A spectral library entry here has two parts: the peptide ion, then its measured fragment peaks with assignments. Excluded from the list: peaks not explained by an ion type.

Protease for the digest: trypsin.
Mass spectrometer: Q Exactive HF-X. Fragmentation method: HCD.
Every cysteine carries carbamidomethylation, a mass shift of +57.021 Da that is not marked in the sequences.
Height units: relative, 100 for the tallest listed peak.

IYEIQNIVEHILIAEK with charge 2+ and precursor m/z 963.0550
147.115 28 y1
249.163 47 a2
277.159 60 b2
347.197 63 y3
406.203 100 b3
460.283 27 y4
760.460 19 y13++
824.980 18 y14++
952.558 21 y8
1051.628 50 y9
1164.718 18 y10
1278.756 32 y11
1406.814 23 y12
Estimated confidence: 99%

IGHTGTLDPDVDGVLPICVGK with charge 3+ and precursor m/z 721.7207
129.104 48 y1-H2O
130.088 15 y1-NH3
147.115 65 y1
171.116 10 b2
204.137 22 y2
337.193 21 y6++
391.211 34 b4-H2O
463.243 28 y4
639.810 16 b13++
673.379 100 y6
786.464 46 y7
795.411 44 b8
942.557 14 y9
1007.496 25 b10
1057.583 18 y10
1278.616 14 b13
Estimated confidence: 99%

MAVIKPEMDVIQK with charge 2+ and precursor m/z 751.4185
102.057 8 imm(E)
129.104 57 y1-H2O
130.089 9 y1-NH3
147.115 23 y1
175.093 8 a2
203.088 48 b2
257.165 11 y2-H2O
258.148 20 y2-NH3
275.175 18 y2
302.158 100 b3
387.248 17 a4
388.260 13 y3
415.242 17 b4
487.330 11 y4
544.306 14 y9++
572.245 10 internal PEMDV
685.330 9 internal PEMDVI
959.500 79 y8
1015.508 9 b9
1087.597 23 y9
1114.581 11 b10
1200.682 9 y10
1227.662 7 b11
Estimated confidence: 99%

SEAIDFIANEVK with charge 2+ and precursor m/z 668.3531
102.057 3 imm(E)
120.083 3 imm(F)
129.104 4 y1-H2O
130.088 4 y1-NH3
147.115 10 y1
189.090 47 a2
201.090 4 internal EA
217.085 100 b2
229.120 3 internal ID
244.095 6 internal NE
246.185 8 y2
263.107 3 internal DF
270.112 6 b3-H2O
288.123 93 b3
300.159 9 internal AID
315.135 10 internal ANE
343.166 3 internal NEV
357.223 3 y3-H2O
373.214 9 a4
375.231 4 y3
376.191 7 internal IDF
383.197 3 b4-H2O
401.209 4 b4
414.204 3 internal ANEV
447.229 8 internal AIDF
472.249 4 y4-NH3
489.274 15 y4
498.223 3 b5-H2O
516.239 4 b5
543.290 2 y5-NH3
560.312 31 y5
663.307 3 b6
673.398 20 y6
820.467 27 y7
918.469 3 y8-NH3
935.497 68 y8
1048.582 20 y9
1119.621 21 y10
Estimated confidence: 99%